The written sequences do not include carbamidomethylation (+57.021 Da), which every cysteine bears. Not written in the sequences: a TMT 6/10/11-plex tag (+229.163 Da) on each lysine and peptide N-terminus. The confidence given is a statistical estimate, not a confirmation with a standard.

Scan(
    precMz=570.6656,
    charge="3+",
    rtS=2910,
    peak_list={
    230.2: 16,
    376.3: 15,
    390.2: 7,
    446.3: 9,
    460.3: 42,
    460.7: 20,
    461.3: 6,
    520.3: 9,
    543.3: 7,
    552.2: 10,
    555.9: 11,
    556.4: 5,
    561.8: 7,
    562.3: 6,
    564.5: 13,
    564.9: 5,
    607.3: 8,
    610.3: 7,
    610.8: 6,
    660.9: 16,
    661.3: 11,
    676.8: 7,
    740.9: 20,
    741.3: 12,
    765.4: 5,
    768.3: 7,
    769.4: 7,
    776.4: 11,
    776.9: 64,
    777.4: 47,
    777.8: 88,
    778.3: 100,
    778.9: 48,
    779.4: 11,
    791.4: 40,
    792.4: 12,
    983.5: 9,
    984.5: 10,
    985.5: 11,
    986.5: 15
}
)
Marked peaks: 376.3 y1 +K; 520.3 y3 +SG; 607.3 y4 +S; 791.4 y6 +PS; 610.3 y8++ +AK; 660.9 y9++ +T; 390.2 b1 +C; 562.3 b3 +TA; 460.3 b4++ +K; 552.2 b6++ +PS; 543.3 b6-H2O++; 564.9 precursor-H2O+++; 792.4 y6 iso1
Potential peptides:
#1 CTAKPSSSGK - very strong
Molecular formula: C64[13C]12H131N16[15N]3O22S
Precursor mass error: -0.0 ppm
Matched intensity: 24%
Bond coverage: 7 of 9
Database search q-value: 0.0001
From protein: Serine/threonine-protein phosphatase 2A 56 kDa regulatory subunit delta isoform (PPP2R5D, Q14738)
Location: 17-26

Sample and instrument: The study's record names Homo sapiens and Bos taurus. Sample details: strain: HEK293T; material: cells. Digest: trypsin. The instrument in this experiment was Orbitrap Fusion Lumos; ions were fragmented by CID. Fragment tolerance: 0.5 m/z.